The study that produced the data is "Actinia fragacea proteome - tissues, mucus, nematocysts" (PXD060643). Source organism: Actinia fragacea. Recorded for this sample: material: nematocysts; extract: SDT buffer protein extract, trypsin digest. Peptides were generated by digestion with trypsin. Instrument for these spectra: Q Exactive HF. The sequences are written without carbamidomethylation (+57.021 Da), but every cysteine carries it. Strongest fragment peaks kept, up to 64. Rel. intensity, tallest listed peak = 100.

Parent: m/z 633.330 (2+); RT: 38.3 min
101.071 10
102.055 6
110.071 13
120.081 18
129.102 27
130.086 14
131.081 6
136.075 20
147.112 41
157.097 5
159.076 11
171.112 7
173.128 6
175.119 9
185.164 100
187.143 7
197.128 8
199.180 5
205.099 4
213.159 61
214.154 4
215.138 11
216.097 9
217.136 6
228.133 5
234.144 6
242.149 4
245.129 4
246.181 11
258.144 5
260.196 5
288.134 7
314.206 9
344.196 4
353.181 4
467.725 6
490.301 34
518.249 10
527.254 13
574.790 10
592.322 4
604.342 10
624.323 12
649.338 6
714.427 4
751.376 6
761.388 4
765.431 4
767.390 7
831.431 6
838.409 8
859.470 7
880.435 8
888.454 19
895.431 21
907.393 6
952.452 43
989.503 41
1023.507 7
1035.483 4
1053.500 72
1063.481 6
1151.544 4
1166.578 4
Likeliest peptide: VLTGGSM(ox)NPFVK (99%)
PTMs: oxidation on M7
Cleavages seen: 10 of 11
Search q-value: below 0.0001
Protein: alanine transaminase (LOC116300404, A0A6P8ICA3)
Observed mass: 1264.645 Da
Identified fragments: [(120.081, "imm F"), (129.102, "y1-H2O"), (130.086, "y1-NH3"), (131.081, "int TG-CO"), (147.112, "y1"), (159.076, "int TG"), (185.164, "a2"), (187.143, "int LT-CO"), (197.128, "int LT-H2O"), (213.159, "b2"), (215.138, "int LT"), (216.097, "int TGG"), (245.129, "int PF"), (246.181, "y2"), (314.206, "b3"), (344.196, "int PFV"), (467.725, "y9-H2O²⁺"), (490.301, "y4"), (518.249, "y10-H2O²⁺"), (527.254, "y10²⁺"), (574.790, "y11-H2O²⁺"), (604.342, "y5"), (624.323, "prec-H2O²⁺"), (751.376, "y6"), (831.431, "y8-CH4SO"), (838.409, "y7"), (888.454, "y9-CH4SO"), (895.431, "y8"), (952.452, "y9"), (989.503, "y10-CH4SO"), (1035.483, "y10-H2O"), (1053.500, "y10"), (1166.578, "y11")]